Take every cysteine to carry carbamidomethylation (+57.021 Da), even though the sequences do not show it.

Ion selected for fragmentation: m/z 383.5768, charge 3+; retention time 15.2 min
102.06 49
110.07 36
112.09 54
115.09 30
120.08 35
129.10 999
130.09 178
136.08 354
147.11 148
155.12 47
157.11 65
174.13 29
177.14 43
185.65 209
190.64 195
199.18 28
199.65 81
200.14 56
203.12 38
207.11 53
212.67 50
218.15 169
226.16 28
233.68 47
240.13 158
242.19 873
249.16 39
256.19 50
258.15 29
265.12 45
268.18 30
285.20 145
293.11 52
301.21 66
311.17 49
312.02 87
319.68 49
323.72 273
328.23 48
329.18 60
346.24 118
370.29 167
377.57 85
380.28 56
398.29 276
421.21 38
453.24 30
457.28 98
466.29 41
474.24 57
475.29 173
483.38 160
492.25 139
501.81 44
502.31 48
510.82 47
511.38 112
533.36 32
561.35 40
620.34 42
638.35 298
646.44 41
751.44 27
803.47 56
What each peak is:
147.11 y1 +K
218.15 y2 +A
346.24 y3 +K
475.29 y4 +E
638.35 y5 +Y
319.68 y5^2
751.44 y6 +I
285.20 b2 +RK
398.29 b3 +L
199.65 b3^2
511.38 b4 +I
256.19 b4^2
803.47 b6 +YE
466.29 b7^2 +K
501.81 b8^2 +A
129.10 y1-H2O
130.09 y1-NH3
200.14 y2-H2O
328.23 y3-H2O
457.28 y4-H2O
620.34 y5-H2O
268.18 b2-NH3
380.28 b3-H2O
190.64 b3-H2O^2
370.29 a3
483.38 a4
377.57 precursor-H2O^3
240.13 int(EK-H2O)
258.15 int(EK)
265.12 int(YE-CO)
293.11 int(YE)
311.17 int(EKA-H2O)
329.18 int(EKA)
492.25 int(YEKA)
102.06 imm(E)
112.09 imm(R-NH3)
136.08 imm(Y)
502.31 b8^2+i
Proposed sequence: RKLIYEKAK (99%)
Modified residues: none
Elemental formula: C53H93N15O13
Mass error: +0.7 ppm
Explained intensity: 68%
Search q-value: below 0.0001
Taxon: Homo sapiens
Residues the ladder does not order: R1-K2

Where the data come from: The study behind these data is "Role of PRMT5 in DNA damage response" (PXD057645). Source organism: Homo sapiens. Experimental condition: treatment: untreated. Digestion protease: trypsin. The mass spectrometer used was Orbitrap Exploris 240, with HCD as the fragmentation method.